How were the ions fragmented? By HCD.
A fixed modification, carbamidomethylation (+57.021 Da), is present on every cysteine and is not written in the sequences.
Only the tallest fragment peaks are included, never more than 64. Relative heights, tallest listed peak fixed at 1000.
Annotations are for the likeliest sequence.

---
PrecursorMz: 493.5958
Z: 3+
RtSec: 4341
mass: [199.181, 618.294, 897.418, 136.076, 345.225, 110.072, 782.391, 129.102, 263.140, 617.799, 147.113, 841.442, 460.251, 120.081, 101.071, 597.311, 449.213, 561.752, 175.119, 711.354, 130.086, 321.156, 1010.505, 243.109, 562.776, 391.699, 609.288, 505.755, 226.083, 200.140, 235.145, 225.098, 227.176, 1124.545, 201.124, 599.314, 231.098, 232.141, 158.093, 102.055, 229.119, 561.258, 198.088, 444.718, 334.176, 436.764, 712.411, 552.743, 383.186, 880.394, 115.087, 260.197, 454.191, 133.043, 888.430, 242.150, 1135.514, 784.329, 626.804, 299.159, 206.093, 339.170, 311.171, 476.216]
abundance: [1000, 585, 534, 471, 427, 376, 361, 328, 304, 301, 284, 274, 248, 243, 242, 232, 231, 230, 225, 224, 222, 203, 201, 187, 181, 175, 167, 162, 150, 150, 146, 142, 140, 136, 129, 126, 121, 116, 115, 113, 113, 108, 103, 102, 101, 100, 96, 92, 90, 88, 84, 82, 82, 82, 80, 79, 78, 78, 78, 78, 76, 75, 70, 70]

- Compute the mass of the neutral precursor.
  By the relation M = (m/z − 1.00728) × 3, M is 1477.766 Da.

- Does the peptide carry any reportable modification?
  The answer is no.

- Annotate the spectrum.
  345.225 -> y3 +GRI, 460.251 -> y4 +D, 597.311 -> y5 +H, 299.159 -> y5(2+), 711.354 -> y6 +N, 782.391 -> y7 +A, 391.699 -> y7(2+), 897.418 -> y8 +D, 449.213 -> y8(2+), 1010.505 -> y9 +L, 505.755 -> y9(2+), 1124.545 -> y10 +N, 562.776 -> y10(2+), 626.804 -> y11(2+) +Q, 227.176 -> b2 +LI, 383.186 -> y7-NH3(2+), 880.394 -> y8-NH3, 617.799 -> y11-H2O(2+), 618.294 -> y11-NH3(2+), 199.181 -> a2, 201.124 -> internal LD-CO, 229.119 -> internal LD, 242.150 -> internal IQ, 243.109 -> internal QN, 101.071 -> imm. Q, 110.072 -> imm. H

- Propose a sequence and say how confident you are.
  LIQNLDANHDGRI
Match probability: 99%